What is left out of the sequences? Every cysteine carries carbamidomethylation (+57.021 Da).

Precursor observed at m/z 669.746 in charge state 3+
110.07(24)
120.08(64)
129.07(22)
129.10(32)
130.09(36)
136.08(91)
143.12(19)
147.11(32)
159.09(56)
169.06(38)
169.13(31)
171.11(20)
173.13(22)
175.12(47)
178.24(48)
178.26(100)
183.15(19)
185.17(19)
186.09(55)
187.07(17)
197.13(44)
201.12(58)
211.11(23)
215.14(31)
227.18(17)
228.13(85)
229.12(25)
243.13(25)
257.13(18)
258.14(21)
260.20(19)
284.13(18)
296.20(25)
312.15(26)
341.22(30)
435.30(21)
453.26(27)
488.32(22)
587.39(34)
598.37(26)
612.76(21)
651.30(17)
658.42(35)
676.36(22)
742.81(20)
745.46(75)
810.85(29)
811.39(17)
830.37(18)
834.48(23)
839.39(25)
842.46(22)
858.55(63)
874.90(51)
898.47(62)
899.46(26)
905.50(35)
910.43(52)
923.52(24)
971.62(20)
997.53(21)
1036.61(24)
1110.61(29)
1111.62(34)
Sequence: LPDAIVAATALLLSAVLVTR
Match probability: 90%
Calculated mass: 2006.2140 Da
Share of listed intensity explained: 20%
Cleavages seen: 8 of 19
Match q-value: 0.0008
Protein: PilT protein-like protein (Moth_0679, Q2RKN6)
Organism: Moorella thermoacetica
Order not shown by the fragments: L1-A10, L17-T19
Assigned peaks:
110.07(24) "?"
120.08(64) "?"
129.07(22) "?"
129.10(32) "?"
130.09(36) "?"
136.08(91) "?"
143.12(19) "?"
147.11(32) "?"
159.09(56) "?"
169.06(38) "?"
169.13(31) "?"
171.11(20) "?"
173.13(22) "?"
175.12(47) "y1"
178.24(48) "?"
178.26(100) "?"
183.15(19) "a2"
185.17(19) "?"
186.09(55) "?"
187.07(17) "?"
197.13(44) "?"
201.12(58) "?"
211.11(23) "?"
215.14(31) "?"
227.18(17) "?"
228.13(85) "?"
229.12(25) "?"
243.13(25) "?"
257.13(18) "?"
258.14(21) "?"
260.20(19) "?"
284.13(18) "?"
296.20(25) "?"
312.15(26) "?"
341.22(30) "?"
435.30(21) "?"
453.26(27) "?"
488.32(22) "y4"
587.39(34) "y5"
598.37(26) "?"
612.76(21) "?"
651.30(17) "?"
658.42(35) "y6"
676.36(22) "?"
742.81(20) "?"
745.46(75) "y7"
810.85(29) "?"
811.39(17) "?"
830.37(18) "?"
834.48(23) "b9-H2O"
839.39(25) "?"
842.46(22) "?"
858.55(63) "y8"
874.90(51) "?"
898.47(62) "?"
899.46(26) "?"
905.50(35) "b10-H2O"
910.43(52) "?"
923.52(24) "b10"
971.62(20) "y9"
997.53(21) "?"
1036.61(24) "b11"
1110.61(29) "?"
1111.62(34) "?"

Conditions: Sample source (organism): Moorella thermoacetica ATCC 39073. Digestion: trypsin. Fragmentation was carried out by HCD, with Orbitrap Fusion Lumos as the instrument.